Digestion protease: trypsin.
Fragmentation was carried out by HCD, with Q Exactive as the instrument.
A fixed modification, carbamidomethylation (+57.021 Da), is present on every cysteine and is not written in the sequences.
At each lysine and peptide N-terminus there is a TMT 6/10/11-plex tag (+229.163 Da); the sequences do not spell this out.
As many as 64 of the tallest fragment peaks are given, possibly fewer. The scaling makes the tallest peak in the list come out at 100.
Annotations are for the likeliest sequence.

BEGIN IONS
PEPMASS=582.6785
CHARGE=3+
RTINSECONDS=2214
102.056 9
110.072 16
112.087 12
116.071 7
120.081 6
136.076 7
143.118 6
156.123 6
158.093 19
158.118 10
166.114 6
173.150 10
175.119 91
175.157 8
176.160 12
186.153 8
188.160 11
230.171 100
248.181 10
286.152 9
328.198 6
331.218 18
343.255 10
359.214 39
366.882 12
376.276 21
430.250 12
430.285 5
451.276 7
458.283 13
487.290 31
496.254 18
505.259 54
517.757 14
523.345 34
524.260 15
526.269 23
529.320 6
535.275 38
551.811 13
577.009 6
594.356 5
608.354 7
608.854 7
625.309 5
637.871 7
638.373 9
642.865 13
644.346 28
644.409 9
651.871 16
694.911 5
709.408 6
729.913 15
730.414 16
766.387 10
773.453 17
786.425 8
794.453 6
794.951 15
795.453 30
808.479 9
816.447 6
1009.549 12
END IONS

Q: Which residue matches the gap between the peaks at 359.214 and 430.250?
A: The spacing comes out at 71.036. That corresponds to alanine (A), residue mass 71.037.

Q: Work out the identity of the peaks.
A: 175.119 y1 +R, 644.409 y6, 773.453 y7 +E, 359.214 b1 +E, 430.250 b2 +A, 487.290 b5²⁺ +AKD, 551.811 b6²⁺ +E, 608.354 b7²⁺ +L, 651.871 b8²⁺ +S, 729.913 b10²⁺ +VG, 158.093 y1-NH3, 328.198 y3-NH3, 642.865 b8-H2O²⁺, 331.218 a1, 102.056 Imm-E, 112.087 Imm-R-NH3, 230.171 tag ion, 608.854 b7²⁺ iso1, 730.414 b10²⁺ iso1

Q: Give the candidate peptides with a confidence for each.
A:
* EAAKDELSVGLR (high, 99%)

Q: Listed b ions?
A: b1, b2, b5, b6, b7, b8 and b10.

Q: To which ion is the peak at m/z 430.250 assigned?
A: At m/z 430.250: b2, corresponding to the first 2 residues (EA), charge 1+.

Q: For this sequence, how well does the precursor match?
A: Calc. m/z 582.6769, error +2.7 ppm.

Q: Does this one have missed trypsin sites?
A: Yes, 1; the enzyme did not cut after K4.